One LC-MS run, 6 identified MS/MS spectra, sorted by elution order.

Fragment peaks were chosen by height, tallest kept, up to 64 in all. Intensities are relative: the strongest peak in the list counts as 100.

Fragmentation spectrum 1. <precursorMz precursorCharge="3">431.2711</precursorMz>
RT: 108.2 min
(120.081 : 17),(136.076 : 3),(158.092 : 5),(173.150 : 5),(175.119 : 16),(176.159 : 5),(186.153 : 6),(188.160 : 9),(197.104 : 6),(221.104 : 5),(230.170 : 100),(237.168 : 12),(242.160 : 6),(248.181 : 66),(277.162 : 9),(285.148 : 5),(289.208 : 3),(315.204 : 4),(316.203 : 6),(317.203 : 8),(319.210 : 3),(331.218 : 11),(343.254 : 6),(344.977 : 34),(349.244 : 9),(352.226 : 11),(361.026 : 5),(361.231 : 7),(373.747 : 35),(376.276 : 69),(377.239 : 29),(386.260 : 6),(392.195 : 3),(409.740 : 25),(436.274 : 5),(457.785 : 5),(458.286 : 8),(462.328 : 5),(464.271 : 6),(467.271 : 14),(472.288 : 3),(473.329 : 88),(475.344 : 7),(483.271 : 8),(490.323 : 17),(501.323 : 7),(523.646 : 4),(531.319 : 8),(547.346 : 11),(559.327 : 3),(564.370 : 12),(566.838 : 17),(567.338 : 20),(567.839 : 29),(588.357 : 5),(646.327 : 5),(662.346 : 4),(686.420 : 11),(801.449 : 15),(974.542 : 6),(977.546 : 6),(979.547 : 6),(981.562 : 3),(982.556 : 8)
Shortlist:
* (+229.16)-FLGRDPK(+229.16) via the M+1 peak, secure
Bonds covered: 6 of 6
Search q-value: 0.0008
Species: Homo sapiens
Ion assignments:
* 230.170 = tag ion
* 473.329 = y(2)
* 376.276 = y(1)
* 377.239 = b(1)
* 409.740 = b(5) 2+
* 120.081 = immonium F
* 490.323 = b(2)
* 801.449 = b(5)-NH3
* 237.168 = y(2) 2+
* 352.226 = b(4) 2+
* 547.346 = b(3)
* 686.420 = b(4)-NH3
* 349.244 = a(1)
* 458.286 = y(6) 2+ M+1
* 462.328 = a(2)
* 457.785 = y(6) 2+
* 588.357 = y(3)

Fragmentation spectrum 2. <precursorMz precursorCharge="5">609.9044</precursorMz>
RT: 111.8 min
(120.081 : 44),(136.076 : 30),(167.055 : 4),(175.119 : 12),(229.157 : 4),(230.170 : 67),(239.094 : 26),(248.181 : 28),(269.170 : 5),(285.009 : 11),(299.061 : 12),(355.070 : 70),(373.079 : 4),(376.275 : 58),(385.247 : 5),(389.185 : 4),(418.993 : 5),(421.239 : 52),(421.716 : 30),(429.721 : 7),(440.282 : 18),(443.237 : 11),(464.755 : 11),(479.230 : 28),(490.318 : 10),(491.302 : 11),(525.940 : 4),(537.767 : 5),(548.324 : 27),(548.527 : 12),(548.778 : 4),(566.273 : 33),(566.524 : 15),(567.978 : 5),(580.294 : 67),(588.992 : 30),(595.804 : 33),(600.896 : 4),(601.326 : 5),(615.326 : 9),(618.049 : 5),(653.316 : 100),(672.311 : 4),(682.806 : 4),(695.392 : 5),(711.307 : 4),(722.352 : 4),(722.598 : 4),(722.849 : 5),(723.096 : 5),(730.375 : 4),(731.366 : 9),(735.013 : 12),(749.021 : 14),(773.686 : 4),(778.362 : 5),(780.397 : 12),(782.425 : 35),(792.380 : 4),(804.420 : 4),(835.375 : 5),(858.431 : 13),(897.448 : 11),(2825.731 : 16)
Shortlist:
* (+229.16)-ARPATDSFDDYPPRRGDDSFGDK(+229.16) via the M+2 peak, secure
Bonds covered: 12 of 22
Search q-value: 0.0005
Species: Homo sapiens
Ion assignments:
* 653.316 = b(10) 2+
* 230.170 = tag ion
* 580.294 = y(13) 3+
* 376.275 = y(1)
* 421.239 = b(6) 2+
* 120.081 = immonium F
* 782.425 = y(5)
* 595.804 = b(9) 2+
* 136.076 = immonium Y
* 548.324 = y(3)
* 440.282 = b(2)-NH3
* 735.013 = y(17) 3+
* 491.302 = y(2)
* 464.755 = b(7) 2+
* 897.448 = y(6)
* 731.366 = y(11)-NH3 2+
* 269.170 = b(3)-NH3 2+
* 695.392 = y(4)
* 525.940 = y(12) 3+
* 229.157 = b(2) 2+

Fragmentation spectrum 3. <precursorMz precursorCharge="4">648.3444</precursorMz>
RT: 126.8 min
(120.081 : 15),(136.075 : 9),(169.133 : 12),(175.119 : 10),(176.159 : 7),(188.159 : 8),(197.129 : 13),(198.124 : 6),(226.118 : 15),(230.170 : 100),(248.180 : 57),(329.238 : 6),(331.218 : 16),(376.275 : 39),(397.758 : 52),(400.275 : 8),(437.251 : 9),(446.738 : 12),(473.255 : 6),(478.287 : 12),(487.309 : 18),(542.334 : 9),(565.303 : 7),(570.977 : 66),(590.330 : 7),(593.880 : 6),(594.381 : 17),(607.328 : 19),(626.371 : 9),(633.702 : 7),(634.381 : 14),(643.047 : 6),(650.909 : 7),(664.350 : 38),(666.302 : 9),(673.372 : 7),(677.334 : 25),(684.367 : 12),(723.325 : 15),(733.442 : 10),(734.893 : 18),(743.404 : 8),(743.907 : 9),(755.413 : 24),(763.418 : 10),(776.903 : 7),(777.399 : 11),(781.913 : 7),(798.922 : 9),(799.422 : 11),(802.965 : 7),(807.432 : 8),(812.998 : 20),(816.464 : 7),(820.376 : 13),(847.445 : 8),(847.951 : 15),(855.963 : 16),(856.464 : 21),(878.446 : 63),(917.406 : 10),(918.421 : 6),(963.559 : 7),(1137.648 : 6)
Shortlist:
* (+229.16)-TFEGVDPQTTSMRDVYRK(+229.16) via the M+2 peak, secure
Bonds covered: 10 of 17
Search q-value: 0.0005
Species: Homo sapiens
Ion assignments:
* 230.170 = tag ion
* 570.977 = y(12) 3+
* 878.446 = b(6)
* 397.758 = y(4) 2+
* 376.275 = y(1)
* 664.350 = b(4)
* 856.464 = y(12) 2+ M+1
* 607.328 = b(3)
* 734.893 = y(10)-NH3 2+
* 855.963 = y(12) 2+
* 331.218 = b(1)
* 120.081 = immonium F
* 847.951 = y(12)-NH3 2+ M+1
* 226.118 = internal PQ
* 684.367 = y(9)-NH3 2+
* 478.287 = b(2)
* 799.422 = y(11)-NH3 2+ M+1
* 763.418 = b(5)
* 136.075 = immonium Y
* 798.922 = y(11)-NH3 2+
* 743.907 = y(10) 2+ M+1
* 847.445 = y(12)-NH3 2+
* 807.432 = y(11) 2+
* 743.404 = y(10) 2+
* 590.330 = y(7)-NH3 2+
* 198.124 = internal PQ-CO

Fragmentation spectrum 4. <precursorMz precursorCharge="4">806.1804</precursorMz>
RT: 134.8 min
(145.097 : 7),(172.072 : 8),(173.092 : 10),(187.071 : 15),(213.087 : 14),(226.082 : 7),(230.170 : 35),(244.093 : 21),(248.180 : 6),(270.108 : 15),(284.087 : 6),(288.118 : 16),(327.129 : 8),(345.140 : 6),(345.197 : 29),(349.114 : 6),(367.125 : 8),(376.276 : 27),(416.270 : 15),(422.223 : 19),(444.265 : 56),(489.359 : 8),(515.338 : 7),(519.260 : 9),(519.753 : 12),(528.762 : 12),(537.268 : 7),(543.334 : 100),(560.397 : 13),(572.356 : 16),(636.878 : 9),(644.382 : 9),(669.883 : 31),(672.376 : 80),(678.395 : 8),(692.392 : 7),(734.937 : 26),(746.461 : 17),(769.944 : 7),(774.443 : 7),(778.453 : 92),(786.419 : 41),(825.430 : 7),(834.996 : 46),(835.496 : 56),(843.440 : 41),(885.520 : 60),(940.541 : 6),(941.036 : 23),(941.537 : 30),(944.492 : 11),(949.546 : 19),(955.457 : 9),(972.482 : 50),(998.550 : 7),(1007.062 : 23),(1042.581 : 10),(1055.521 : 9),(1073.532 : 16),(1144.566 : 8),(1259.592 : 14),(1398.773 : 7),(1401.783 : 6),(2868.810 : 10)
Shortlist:
* (+229.16)-DVVENGETADQTLSLM(+15.99)EQLRGEALK(+229.16) via the M+1 peak, probable
Bonds covered: 16 of 24
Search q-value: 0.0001
Species: Homo sapiens
Ion assignments:
* 543.334 = b(3)
* 672.376 = b(4)
* 444.265 = b(2)
* 972.482 = b(7)
* 786.419 = b(5)
* 843.440 = b(6)
* 230.170 = tag ion
* 345.197 = b(1)
* 376.276 = y(1)
* 244.093 = internal EN
* 746.461 = y(5)
* 1073.532 = b(8)
* 288.118 = internal GET
* 572.356 = y(8) 2+
* 416.270 = a(2)
* 187.071 = internal GE
* 270.108 = internal GET-H2O
* 1259.592 = b(10)
* 560.397 = y(3)
* 944.492 = a(7)
* 173.092 = internal TA
* 636.878 = y(9) 2+
* 644.382 = a(4)
* 955.457 = b(7)-NH3
* 1055.521 = b(8)-H2O
* 489.359 = y(2)
* 172.072 = internal NG
* 1144.566 = b(9)
* 327.129 = internal DQT-H2O
* 515.338 = a(3)
* 226.082 = internal EN-H2O
* 825.430 = b(6)-H2O
* 145.097 = internal TA-CO
* 1401.783 = y(10)-H2O
* 345.140 = internal DQT

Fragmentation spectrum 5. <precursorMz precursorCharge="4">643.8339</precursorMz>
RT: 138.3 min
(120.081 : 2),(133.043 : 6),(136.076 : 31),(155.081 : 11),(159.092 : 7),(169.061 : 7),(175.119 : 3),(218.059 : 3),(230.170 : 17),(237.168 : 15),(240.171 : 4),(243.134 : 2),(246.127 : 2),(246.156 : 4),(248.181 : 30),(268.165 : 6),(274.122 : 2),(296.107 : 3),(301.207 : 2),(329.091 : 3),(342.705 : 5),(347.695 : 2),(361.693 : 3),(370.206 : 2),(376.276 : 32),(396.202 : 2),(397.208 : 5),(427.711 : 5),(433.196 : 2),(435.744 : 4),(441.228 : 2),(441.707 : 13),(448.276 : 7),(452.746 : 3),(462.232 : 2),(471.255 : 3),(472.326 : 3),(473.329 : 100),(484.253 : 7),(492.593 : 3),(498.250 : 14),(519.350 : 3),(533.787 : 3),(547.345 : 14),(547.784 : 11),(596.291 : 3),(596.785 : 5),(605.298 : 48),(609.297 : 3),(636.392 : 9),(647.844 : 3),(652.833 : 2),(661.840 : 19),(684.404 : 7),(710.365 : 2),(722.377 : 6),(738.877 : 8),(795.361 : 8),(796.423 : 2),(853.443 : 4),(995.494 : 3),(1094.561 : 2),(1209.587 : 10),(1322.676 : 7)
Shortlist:
* (+229.16)-NPSGHC(+57.02)LVDLPGLEGC(+57.02)YPK(+229.16) via the M+1 peak, secure
Bonds covered: 13 of 18
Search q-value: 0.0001
Species: Homo sapiens
Ion assignments:
* 473.329 = y(2)
* 605.298 = b(9) 2+
* 376.276 = y(1)
* 136.076 = immonium Y
* 661.840 = b(10) 2+
* 230.170 = tag ion
* 237.168 = y(2) 2+
* 498.250 = b(7) 2+
* 441.707 = b(6) 2+
* 547.784 = b(8) 2+
* 155.081 = internal PG
* 1209.587 = b(9)
* 636.392 = y(3)
* 738.877 = b(12) 2+
* 1322.676 = b(10)
* 133.043 = immonium C(cam)
* 268.165 = internal LPG
* 722.377 = b(5)
* 596.785 = b(9)-NH3 2+
* 397.208 = internal PGLE
* 853.443 = y(5)
* 995.494 = b(7)
* 361.693 = b(5) 2+
* 596.291 = b(9)-H2O 2+
* 218.059 = internal GC(+57.02)
* 652.833 = b(10)-H2O 2+
* 274.122 = internal C(+57.02)L
* 1094.561 = b(8)
* 243.134 = internal LE
* 246.127 = internal C(+57.02)L-CO
* 796.423 = y(4)
* 710.365 = b(11) 2+
* 433.196 = b(6)-NH3 2+

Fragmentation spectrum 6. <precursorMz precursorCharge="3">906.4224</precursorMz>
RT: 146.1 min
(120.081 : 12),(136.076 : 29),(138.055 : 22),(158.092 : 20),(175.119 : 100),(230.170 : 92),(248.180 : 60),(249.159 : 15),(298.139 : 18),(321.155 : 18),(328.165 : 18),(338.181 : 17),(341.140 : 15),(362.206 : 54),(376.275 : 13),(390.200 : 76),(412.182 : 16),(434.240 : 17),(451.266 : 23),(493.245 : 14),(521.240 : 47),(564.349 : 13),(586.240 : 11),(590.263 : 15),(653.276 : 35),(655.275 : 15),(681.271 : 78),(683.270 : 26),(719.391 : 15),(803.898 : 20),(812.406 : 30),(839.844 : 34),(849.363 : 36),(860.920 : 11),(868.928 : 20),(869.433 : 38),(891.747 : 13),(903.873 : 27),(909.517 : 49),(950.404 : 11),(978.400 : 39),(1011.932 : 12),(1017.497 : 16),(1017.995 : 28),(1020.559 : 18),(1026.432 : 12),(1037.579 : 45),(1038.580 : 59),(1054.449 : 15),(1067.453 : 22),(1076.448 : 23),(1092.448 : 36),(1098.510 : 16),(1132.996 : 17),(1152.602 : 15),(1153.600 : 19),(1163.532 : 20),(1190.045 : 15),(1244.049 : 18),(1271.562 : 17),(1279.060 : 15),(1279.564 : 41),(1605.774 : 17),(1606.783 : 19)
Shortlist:
* (+229.16)-C(+57.02)MC(+57.02)PAENPGC(+57.02)RDQPFTILYR via the M+3 peak, probable
Bonds covered: 13 of 19
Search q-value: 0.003
Species: Homo sapiens
Ion assignments:
* 175.119 = y(1)
* 230.170 = tag ion
* 681.271 = b(3)
* 390.200 = b(1)
* 1038.580 = y(8) M+1
* 362.206 = a(1)
* 909.517 = y(7)
* 521.240 = b(2)
* 1037.579 = y(8)
* 978.400 = b(6)
* 869.433 = y(14) 2+ M+1
* 1092.448 = b(7)
* 849.363 = b(5)
* 653.276 = a(3)
* 136.076 = immonium Y
* 1017.995 = y(17) 2+ M+1
* 451.266 = y(3)
* 158.092 = y(1)-NH3
* 868.928 = y(14) 2+
* 1153.600 = y(9) M+1
* 1606.783 = y(13)-NH3 M+1
* 321.155 = y(2)-NH3
* 298.139 = internal PAE
* 1020.559 = y(8)-NH3
* 434.240 = y(3)-NH3
* 1605.774 = y(13)-NH3
* 338.181 = y(2)
* 412.182 = internal PAEN
* 1017.497 = y(17) 2+
* 1152.602 = y(9)
* 493.245 = a(2)
* 564.349 = y(4)
* 120.081 = immonium F
* 586.240 = internal PGC(+57.02)RD
* 950.404 = a(6)

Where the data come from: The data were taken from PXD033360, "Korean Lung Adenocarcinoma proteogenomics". This sample is of Homo sapiens origin. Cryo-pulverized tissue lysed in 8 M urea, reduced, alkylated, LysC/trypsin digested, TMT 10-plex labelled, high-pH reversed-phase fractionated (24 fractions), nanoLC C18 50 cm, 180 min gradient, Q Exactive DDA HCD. The sample: material: lung tissue; clinical group: never-smoker lung adenocarcinoma without EGFR or ALK alteration; extract: tryptic peptides, high-pH reversed-phase fraction, global proteome; fraction: 21. Protein cleavage by trypsin. Fragmentation by HCD; spectra measured on Q Exactive.